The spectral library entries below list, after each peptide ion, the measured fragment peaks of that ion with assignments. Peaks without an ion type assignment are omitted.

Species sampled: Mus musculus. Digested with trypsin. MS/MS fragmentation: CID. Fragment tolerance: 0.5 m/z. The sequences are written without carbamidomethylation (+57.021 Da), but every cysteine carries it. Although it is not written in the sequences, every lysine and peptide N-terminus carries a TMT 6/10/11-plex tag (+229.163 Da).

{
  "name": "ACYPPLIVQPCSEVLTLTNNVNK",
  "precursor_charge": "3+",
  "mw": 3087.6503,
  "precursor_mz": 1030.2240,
  "peaks": [[376.19, 171, "y1"], [490.18, 441, "y2"], [491.11, 177, "y2+i"], [589.25, 166, "y3"], [624.10, 262, "b3"], [686.16, 177, "y4-NH3"], [703.31, 349, "y4"], [817.36, 532, "y5"], [909.88, 513, "y14²⁺"], [918.31, 1000, "y6"], [919.30, 535, "y6+i"], [922.84, 788, "b14²⁺"], [931.26, 234, "b6"], [979.44, 497, "b15²⁺"], [1044.33, 196, "b7"], [1132.30, 189, "y8"], [1143.36, 354, "b8"], [1271.40, 593, "b9"], [1300.29, 512, "b21²⁺"]]
}
Chance of being right: 99%

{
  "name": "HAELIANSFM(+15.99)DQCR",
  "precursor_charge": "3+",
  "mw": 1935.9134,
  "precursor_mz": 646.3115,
  "peaks": [[335.12, 86, "y2"], [340.76, 127, "b4²⁺"], [397.12, 240, "b5²⁺"], [432.75, 402, "b6²⁺"], [436.71, 65, "y6²⁺"], [480.24, 91, "y7²⁺"], [489.77, 271, "b7²⁺"], [524.27, 136, "b8-H2O²⁺"], [533.26, 333, "b8²⁺"], [537.05, 166, "y8²⁺"], [572.57, 119, "y9²⁺"], [578.04, 181, "y4"], [597.76, 220, "b9-H2O²⁺"], [606.81, 67, "b9²⁺"], [640.18, 1000, "precursor-H2O³⁺"], [680.31, 464, "b4 or b10²⁺"], [725.03, 171, "y5"], [793.29, 160, "b5"], [801.83, 204, "b12²⁺"], [864.49, 168, "b6"], [872.30, 258, "y6"], [881.81, 220, "b13²⁺"], [959.15, 135, "y7"], [1073.36, 169, "y8"], [1127.34, 76, "y9-NH3"]]
}
Chance of being right: 99%

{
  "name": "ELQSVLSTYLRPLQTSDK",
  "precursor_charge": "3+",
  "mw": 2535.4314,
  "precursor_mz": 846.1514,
  "peaks": [[359.20, 208, "b1 or y1-NH3"], [376.23, 479, "y1"], [377.25, 70, "y1+i"], [472.22, 64, "b2"], [578.36, 86, "y3"], [600.25, 135, "b3"], [687.13, 94, "b4"], [760.64, 571, "b11²⁺"], [786.19, 135, "b5"], [819.86, 184, "y12²⁺"], [840.40, 452, "precursor-H2O³⁺"], [875.94, 230, "y13²⁺"], [899.26, 80, "b6"], [925.61, 117, "y14²⁺"], [968.93, 248, "y15²⁺"], [1017.30, 283, "y7"], [1018.27, 208, "y7+i"], [1023.71, 74, "b16²⁺"], [1033.44, 345, "y16²⁺"], [1069.42, 58, "b8-H2O"], [1081.07, 1000, "b17²⁺"], [1089.59, 459, "y17²⁺"]]
}
Chance of being right: 99%

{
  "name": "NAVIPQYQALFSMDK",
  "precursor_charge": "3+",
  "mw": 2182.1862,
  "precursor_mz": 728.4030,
  "peaks": [[376.33, 277, "y1"], [473.27, 76, "y2-H2O"], [491.19, 720, "y2"], [492.23, 204, "y2+i"], [607.95, 1000, "b9²⁺"], [622.20, 319, "y3"], [623.19, 92, "y3+i"], [627.25, 626, "b4"], [628.28, 202, "b4+i"], [664.54, 970, "b10²⁺"], [691.30, 79, "y4-H2O"], [709.16, 472, "y4"], [710.18, 158, "y4+i"], [722.55, 143, "precursor-H2O³⁺"], [738.09, 536, "b11²⁺"], [772.57, 498, "b12-H2O²⁺"], [779.03, 178, "y11²⁺"], [781.56, 539, "b12²⁺"], [856.21, 208, "y5"], [857.24, 128, "y5+i"], [904.77, 160, "b14²⁺"], [969.35, 54, "y6"]]
}
Chance of being right: 99%